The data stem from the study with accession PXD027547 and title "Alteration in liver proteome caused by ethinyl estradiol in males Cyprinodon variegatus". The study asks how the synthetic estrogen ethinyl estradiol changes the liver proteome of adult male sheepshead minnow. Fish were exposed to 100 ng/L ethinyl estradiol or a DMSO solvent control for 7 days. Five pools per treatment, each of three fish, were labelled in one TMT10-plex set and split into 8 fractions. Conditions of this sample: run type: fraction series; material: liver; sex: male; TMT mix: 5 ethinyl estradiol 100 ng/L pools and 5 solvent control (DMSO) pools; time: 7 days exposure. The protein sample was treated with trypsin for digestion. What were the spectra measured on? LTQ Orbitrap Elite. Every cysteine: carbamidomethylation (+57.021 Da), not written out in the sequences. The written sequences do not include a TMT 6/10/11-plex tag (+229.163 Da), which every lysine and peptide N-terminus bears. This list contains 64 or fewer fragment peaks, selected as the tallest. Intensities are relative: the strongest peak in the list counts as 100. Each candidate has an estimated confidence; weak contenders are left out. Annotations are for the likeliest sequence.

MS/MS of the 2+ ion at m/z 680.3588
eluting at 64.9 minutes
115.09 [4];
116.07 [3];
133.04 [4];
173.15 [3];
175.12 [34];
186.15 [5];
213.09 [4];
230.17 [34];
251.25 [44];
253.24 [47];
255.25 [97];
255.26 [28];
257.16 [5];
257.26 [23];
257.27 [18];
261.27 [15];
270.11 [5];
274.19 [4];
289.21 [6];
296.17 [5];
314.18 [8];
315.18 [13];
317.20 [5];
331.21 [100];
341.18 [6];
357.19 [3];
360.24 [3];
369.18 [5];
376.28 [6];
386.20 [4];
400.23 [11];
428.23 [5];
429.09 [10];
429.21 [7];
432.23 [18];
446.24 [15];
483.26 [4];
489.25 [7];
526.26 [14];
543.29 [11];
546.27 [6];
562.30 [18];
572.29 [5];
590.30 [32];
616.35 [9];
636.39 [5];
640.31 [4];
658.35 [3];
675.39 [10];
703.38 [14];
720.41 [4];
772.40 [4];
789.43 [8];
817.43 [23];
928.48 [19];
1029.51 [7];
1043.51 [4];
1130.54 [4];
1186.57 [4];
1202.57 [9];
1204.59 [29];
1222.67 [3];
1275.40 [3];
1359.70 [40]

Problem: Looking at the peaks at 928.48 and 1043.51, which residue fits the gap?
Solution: Gap 115.03: aspartate (D), residue mass 115.03.

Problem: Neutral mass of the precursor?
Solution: In daltons, 1358.703, from (m/z − 1.00728) × 2.

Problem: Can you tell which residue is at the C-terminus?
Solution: Arginine, symbol R.

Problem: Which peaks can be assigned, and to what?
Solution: 175.12: y1, 274.19: y2, 331.21: y3, 446.24: y4, 543.29: y5, 928.48: y9, 1043.51: y10, 317.20: b1, 432.23: b2, 489.25: b3, 590.30: b4, 703.38: b5, 817.43: b6, 1029.51: b8, 257.16: y2-17, 314.18: y3-17, 428.23: y4-18, 429.21: y4-17, 526.26: y5-17, 640.31: y6-17, 572.29: b4-18, 289.21: a1, 562.30: a4, 675.39: a5, 789.43: a6, 1359.70: p, 270.11: int PN(+0.98)G, 369.18: int PN(+0.98)GV, 386.20: int GTLN, 230.17: cleaved tag

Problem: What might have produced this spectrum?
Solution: SDGTLNPN(+0.98)GVR (0.99)

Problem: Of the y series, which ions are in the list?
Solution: y1, y2, y3, y4, y5, y9 and y10.